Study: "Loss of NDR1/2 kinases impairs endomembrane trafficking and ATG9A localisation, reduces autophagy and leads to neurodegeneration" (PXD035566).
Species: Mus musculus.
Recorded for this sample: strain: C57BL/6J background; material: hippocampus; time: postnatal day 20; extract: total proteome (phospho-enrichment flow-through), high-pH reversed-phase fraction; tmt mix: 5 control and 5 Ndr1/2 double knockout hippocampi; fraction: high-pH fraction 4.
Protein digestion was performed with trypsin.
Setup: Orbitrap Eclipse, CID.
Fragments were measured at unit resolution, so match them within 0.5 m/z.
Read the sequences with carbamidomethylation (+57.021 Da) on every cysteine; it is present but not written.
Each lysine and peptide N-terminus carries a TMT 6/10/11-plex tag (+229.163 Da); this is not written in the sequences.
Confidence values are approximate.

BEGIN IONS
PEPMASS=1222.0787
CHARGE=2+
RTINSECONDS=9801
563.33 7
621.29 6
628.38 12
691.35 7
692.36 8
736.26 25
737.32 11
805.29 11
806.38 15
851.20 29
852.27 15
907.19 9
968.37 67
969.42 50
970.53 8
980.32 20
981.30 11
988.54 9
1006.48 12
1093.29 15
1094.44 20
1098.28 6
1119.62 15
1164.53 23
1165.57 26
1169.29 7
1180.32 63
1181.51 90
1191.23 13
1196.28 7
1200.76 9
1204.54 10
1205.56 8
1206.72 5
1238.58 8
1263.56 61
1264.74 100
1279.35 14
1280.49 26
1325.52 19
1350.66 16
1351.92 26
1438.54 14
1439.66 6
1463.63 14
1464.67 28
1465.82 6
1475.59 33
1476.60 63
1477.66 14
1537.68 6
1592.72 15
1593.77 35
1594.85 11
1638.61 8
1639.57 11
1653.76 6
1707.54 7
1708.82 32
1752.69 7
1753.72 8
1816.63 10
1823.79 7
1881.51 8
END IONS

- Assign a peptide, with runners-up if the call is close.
  SFVQNYPVVSIEDPFDQDD (confidence 99%)

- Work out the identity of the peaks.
  563.33 (b3), 691.35 (b4), 736.26 (y6), 737.32 (y6 iso1), 805.29 (b5), 851.20 (y7), 852.27 (y7 iso1), 968.37 (b6), 969.42 (b6 iso1), 980.32 (y8), 981.30 (y8 iso1), 1093.29 (y9), 1164.53 (b8), 1180.32 (y10), 1263.56 (b9), 1279.35 (y11), 1350.66 (b10), 1463.63 (b11), 1475.59 (y13), 1592.72 (b12), 1638.61 (y14), 1752.69 (y15), 1753.72 (y15 iso1)